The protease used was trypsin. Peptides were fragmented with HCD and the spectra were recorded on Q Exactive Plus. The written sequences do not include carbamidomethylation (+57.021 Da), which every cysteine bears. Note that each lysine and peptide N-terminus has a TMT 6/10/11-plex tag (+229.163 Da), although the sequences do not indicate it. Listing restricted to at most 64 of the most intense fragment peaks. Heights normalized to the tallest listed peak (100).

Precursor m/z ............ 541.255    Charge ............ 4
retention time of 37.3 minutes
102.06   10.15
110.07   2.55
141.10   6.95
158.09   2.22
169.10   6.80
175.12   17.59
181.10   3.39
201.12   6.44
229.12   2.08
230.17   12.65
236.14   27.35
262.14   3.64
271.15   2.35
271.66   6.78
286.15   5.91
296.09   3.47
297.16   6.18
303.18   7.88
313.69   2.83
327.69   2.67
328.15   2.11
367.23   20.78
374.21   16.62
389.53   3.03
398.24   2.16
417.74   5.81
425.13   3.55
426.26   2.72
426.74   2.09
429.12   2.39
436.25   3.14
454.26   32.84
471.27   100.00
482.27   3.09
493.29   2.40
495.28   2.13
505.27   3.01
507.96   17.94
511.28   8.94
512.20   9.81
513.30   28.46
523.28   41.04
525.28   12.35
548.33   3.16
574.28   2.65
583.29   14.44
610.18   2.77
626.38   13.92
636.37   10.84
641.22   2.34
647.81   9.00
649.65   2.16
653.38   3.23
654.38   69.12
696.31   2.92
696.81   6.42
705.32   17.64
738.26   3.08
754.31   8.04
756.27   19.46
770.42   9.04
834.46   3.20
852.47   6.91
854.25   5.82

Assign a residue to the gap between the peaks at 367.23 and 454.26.
Subtraction gives 87.03, which matches the residue mass of serine (S) (87.03).

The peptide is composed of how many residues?
The peptide has 17 residues.

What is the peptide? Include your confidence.
HSSLPTES[+79.9663]DEDIAPAQR, 85% or HSSLPT[+79.9663]ESDEDIAPAQR, 10%
The fragments leave the site open.

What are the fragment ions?
175.12 -> y1, 303.18 -> y2, 374.21 -> y3, 471.27 -> y4, 236.14 -> y4^2, 271.66 -> y5^2, 770.42 -> y7, 367.23 -> b1, 454.26 -> b2, 271.15 -> b3^2, 654.38 -> b4, 327.69 -> b4^2, 852.47 -> b6, 426.74 -> b6^2, 754.31 -> b11^2, 158.09 -> y1-NH3, 286.15 -> y2-NH3, 525.28 -> y5-NH3, 436.25 -> b2-H2O, 523.28 -> b3-H2O, 262.14 -> b3-H2O^2, 636.37 -> b4-H2O, 834.46 -> b6-H2O, 417.74 -> b6-H2O^2, 583.29 -> b9-H3PO4^2, 647.81 -> b10-H3PO4^2, 705.32 -> b11-H3PO4^2, 426.26 -> a2, 513.30 -> a3, 626.38 -> a4, 141.10 -> AP-CO internal, 169.10 -> AP internal, 201.12 -> SL internal, 229.12 -> DI internal, 297.16 -> PAQ internal, 328.15 -> PTE internal, 102.06 -> imm E, 110.07 -> imm H, 230.17 -> whole tag

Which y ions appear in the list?
y1, y2, y3, y4, y5 and y7.